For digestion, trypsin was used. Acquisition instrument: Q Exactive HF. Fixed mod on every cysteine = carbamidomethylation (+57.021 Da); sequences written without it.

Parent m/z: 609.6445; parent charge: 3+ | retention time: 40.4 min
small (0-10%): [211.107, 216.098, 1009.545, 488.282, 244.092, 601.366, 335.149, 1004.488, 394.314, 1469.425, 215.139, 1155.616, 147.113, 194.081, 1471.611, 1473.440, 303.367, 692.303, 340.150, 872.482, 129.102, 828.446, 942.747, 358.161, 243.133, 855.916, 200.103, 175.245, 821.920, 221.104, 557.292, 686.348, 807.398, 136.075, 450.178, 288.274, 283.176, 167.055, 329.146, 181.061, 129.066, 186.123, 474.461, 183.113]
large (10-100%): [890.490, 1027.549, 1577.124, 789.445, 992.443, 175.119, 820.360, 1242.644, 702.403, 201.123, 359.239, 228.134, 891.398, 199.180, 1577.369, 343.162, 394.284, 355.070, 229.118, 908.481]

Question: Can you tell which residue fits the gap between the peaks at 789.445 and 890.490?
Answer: That is a gap of 101.045, so it matches threonine (T) (residue mass 101.048).

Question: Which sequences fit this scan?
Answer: VQDLESQHTSTLEALR 0.99

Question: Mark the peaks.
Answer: 890.490 [y8], 1027.549 [y9], 789.445 [y7], 175.119 [y1], 1242.644 [y11], 201.123 [DL-CO internal], 359.239 [y3], 228.134 [b2], 343.162 [b3], 229.118 [DL internal], 211.107 [b2-NH3], 216.098 [SQ internal], 1009.545 [y9-H2O], 488.282 [y4], 244.092 [QD internal], 601.366 [y5], 215.139 [TL internal], 1155.616 [y10], 340.150 [DLE-H2O internal], 872.482 [y8-H2O], 358.161 [DLE internal], 243.133 [LE internal], 855.916 [y15-NH3 2+], 686.348 [y12 2+]
Apparently also in the isolation window: LITAGAELDCR [z=2] - 335.149 [y2], 450.178 [y3], 692.303 [y5], 820.360 [y7], 891.398 [y8], 992.443 [y9]